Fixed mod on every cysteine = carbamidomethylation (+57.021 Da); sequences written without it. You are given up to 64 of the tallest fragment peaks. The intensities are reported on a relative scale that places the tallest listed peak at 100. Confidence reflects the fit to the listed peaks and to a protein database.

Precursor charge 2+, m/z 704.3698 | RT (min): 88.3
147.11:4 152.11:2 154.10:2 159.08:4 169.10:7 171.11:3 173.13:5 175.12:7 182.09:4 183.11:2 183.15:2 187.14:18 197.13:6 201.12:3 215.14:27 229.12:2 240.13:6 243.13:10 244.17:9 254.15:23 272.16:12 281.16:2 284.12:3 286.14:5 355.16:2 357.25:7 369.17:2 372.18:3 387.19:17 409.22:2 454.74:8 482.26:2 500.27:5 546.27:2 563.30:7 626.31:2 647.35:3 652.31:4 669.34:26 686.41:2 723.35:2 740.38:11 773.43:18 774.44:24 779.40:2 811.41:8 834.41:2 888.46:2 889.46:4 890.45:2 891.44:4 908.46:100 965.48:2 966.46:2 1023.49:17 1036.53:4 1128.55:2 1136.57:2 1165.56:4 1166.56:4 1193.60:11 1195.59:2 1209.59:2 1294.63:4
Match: ITGLDPAAPYFSR
Match confidence: very high, 99%
Lower-ranked matches: none found
PTMs: none; Formula: C65H98N16O19; Error: +4.0 ppm; Cleavages seen: 9 of 12; Measured neutral mass: 1406.725 Da
Explained peaks: internal-TG = 159.08 | internal-PA = 169.10 | internal-GL = 171.11 | y1 = 175.12 | a2 = 187.14 | b2-18 = 197.13 | internal-LD-28 = 201.12 | b2 = 215.14 | internal-LD = 229.12 | internal-PAA = 240.13 | a3 = 244.17 | b3-18 = 254.15 | b3 = 272.16 | internal-DPA = 284.12 | internal-GLD = 286.14 | internal-DPAA = 355.16 | internal-TGLD = 387.19 | y3 = 409.22 | y8^2 = 454.74 | b5-18 = 482.26 | b5 = 500.27 | y5-17 = 652.31 | y5 = 669.34 | y6-17 = 723.35 | y6 = 740.38 | y7 = 811.41 | y8-18 = 890.45 | y8-17 = 891.44 | y8 = 908.46 | y9 = 1023.49 | y10 = 1136.57 | y11 = 1193.60
Probably mixed in: IEEFDPLPQYR, charge 2, m/z 703.85; its peaks: b2 = 243.13 | b3 = 372.18 | y4 = 563.30 | y6 = 773.43 | y7 = 888.46

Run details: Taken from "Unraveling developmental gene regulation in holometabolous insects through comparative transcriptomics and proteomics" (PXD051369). The sample was prepared from Bombyx mori. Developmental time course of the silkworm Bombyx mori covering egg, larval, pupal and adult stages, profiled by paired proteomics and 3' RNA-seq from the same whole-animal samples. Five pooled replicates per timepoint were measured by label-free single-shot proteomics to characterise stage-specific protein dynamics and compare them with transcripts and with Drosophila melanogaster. The sample: material: whole animal; time: pupa, day 3 post-pupation; stage: pupa. Cleaved with trypsin. Mass spectrometer Orbitrap Exploris 480, fragmentation HCD.